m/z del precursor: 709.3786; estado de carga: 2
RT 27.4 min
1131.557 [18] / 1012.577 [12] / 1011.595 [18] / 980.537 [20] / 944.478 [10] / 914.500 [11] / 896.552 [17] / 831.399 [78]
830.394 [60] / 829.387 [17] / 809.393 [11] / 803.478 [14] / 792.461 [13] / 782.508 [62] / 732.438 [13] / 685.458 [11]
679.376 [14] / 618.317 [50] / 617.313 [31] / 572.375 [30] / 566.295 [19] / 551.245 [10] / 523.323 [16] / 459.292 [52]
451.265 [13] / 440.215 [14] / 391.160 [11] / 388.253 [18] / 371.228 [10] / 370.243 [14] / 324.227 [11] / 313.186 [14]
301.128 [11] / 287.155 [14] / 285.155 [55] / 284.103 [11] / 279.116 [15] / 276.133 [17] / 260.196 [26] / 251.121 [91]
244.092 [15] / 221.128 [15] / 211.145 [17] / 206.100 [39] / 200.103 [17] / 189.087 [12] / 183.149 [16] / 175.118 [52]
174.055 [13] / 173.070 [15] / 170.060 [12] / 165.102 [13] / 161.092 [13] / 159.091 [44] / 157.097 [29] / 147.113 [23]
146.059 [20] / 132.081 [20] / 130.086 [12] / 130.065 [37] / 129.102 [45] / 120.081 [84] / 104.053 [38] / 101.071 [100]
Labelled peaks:
101.07 imm Q
104.05 imm M
120.08 imm F
129.10 y1-H2O
130.09 y1-NH3
147.11 y1
251.12 a2
260.20 y2
279.12 b2
313.19 int LAQ
324.23 int PLL
370.24 y3-H2O
371.23 y3-NH3
388.25 y3
391.16 int FQD
440.22 int DNPL
459.29 y4
523.32 int PLLAQ
572.38 y5
685.46 y6
782.51 y7
896.55 y8
Assignment: MFQDNPLLAQLK - 99%
Calculated monoisotopic mass: 1416.7435 Da

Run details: The enzyme used for digestion was trypsin. Fragmentation technique: HCD.